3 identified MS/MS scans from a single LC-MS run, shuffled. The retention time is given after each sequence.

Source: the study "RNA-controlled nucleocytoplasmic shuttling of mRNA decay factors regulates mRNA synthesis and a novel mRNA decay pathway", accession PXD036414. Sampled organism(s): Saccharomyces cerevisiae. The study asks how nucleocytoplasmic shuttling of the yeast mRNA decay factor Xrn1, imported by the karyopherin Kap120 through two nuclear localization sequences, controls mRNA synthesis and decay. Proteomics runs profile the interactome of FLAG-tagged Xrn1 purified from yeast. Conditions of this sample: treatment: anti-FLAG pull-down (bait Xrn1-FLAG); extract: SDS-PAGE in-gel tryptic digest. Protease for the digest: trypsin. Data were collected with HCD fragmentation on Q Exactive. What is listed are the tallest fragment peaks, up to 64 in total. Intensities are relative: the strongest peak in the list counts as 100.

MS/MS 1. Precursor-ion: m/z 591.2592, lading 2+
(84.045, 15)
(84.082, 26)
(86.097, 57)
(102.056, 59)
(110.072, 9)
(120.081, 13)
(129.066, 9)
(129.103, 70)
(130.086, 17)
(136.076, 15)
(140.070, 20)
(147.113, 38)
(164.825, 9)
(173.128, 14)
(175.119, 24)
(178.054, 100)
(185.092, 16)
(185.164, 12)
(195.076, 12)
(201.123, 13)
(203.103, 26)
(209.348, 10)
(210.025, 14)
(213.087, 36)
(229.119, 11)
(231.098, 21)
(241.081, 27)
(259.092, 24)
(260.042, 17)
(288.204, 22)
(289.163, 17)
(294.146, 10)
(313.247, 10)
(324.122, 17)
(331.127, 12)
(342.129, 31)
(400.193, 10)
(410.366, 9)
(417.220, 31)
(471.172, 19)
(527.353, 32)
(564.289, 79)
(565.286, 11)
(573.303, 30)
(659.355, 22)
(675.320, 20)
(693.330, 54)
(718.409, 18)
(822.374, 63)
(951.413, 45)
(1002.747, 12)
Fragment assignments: 175.119 (y1 +R), 289.163 (y2 +N), 417.220 (y3 +Q), 564.289 (y4 +F), 693.330 (y5 +E), 822.374 (y6 +E), 951.413 (y7 +E), 231.098 (b2 +ET), 400.193 (y3-NH3), 675.320 (y5-H2O), 213.087 (b2-H2O), 342.129 (b3-H2O), 471.172 (b4-H2O), 102.056 (a1), 203.103 (a2), 241.081 (internal-EE-H2O), 259.092 (internal-EE), 84.045 (immonium E-H2O), 120.081 (immonium F)
Rank 1: ETEEEFQNR [very strong, 99%]
Recorded at 55.6 min

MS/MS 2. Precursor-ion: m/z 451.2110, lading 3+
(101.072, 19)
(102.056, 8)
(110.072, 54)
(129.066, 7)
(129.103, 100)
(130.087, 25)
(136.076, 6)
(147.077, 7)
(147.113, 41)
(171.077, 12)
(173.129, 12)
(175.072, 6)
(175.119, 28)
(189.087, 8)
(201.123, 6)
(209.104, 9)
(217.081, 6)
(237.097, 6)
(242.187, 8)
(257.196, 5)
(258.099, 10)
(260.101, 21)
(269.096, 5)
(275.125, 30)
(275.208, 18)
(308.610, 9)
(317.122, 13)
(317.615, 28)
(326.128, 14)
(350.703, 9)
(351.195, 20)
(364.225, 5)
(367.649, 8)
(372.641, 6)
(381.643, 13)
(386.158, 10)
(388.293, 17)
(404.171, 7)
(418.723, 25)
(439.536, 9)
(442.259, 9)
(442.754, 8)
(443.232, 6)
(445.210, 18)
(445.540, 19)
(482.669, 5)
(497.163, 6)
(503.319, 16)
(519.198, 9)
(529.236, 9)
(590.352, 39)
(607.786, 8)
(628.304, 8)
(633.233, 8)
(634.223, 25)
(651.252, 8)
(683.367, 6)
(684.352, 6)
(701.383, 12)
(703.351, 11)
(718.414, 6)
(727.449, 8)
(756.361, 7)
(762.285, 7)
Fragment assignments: 147.113 (y1 +K), 275.208 (y2 +K), 388.293 (y3 +I), 503.319 (y4 +D), 590.352 (y5 +S), 718.414 (y6 +Q), 607.786 (y10^2+), 275.125 (b2 +HH), 404.171 (b3 +E), 519.198 (b4 +N[+0.9840]), 260.101 (b4^2+), 634.223 (b5 +D), 317.615 (b5^2+), 762.285 (b6 +Q), 381.643 (b6^2+), 482.669 (b8^2+ +SD), 129.103 (y1-H2O), 130.087 (y1-NH3), 257.196 (y2-H2O), 701.383 (y6-NH3), 350.703 (y6-H2O^2+), 351.195 (y6-NH3^2+), 386.158 (b3-H2O), 308.610 (b5-H2O^2+), 372.641 (b6-H2O^2+), 445.210 (parent-H2O^3+), 445.540 (parent-NH3^3+), 242.187 (internal-IK), 497.163 (internal-HEN[+0.9840]D), 101.072 (immonium Q), 102.056 (immonium E), 110.072 (immonium H)
Rank 1: HHEN[+0.9840]DQSDIKK [very strong, 99%]
Recorded at 41.7 min

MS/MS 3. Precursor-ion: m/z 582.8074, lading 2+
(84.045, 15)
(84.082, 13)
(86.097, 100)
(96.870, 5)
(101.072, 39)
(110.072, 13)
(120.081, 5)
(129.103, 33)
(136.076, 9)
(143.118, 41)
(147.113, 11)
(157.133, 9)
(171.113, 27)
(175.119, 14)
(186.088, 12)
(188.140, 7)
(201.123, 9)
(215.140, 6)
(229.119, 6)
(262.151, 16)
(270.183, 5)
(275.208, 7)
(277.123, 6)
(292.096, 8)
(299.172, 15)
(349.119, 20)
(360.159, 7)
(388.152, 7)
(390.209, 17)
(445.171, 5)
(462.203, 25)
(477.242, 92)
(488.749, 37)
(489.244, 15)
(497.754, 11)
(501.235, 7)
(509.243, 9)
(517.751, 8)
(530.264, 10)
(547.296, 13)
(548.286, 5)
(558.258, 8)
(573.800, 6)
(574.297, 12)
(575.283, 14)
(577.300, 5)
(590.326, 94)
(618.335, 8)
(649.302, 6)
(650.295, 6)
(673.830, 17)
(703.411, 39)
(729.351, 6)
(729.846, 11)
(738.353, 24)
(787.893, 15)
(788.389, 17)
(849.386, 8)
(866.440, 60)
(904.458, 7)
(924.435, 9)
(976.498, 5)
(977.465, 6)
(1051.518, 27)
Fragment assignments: 175.119 (y1 +R), 262.151 (y2 +S), 390.209 (y3 +Q), 477.242 (y4 +S), 590.326 (y5 +I), 703.411 (y6 +I), 866.440 (y7 +M[+31.9898]), 497.754 (y8^2+ +Q), 1051.518 (y9 +G), 171.113 (b2 +LG), 299.172 (b3 +Q), 462.203 (b4 +M[+31.9898]), 575.283 (b5 +I), 976.498 (y8-H2O), 977.465 (y8-NH3), 488.749 (y8-H2O^2+), 489.244 (y8-NH3^2+), 517.751 (y9-NH3^2+), 445.171 (b4-NH3), 558.258 (b5-NH3), 143.118 (a2), 573.800 (parent-H2O^2+), 574.297 (parent-NH3^2+), 186.088 (internal-GQ), 201.123 (internal-IS), 277.123 (internal-M[+31.9898]I), 292.096 (internal-QM[+31.9898]), 349.119 (internal-GQM[+31.9898]), 84.045 (immonium Q-NH3), 86.097 (immonium L/I), 101.072 (immonium Q)
Rank 1: LGQM[+31.9898]IISQSR [strong, 90%]
Recorded at 66.4 min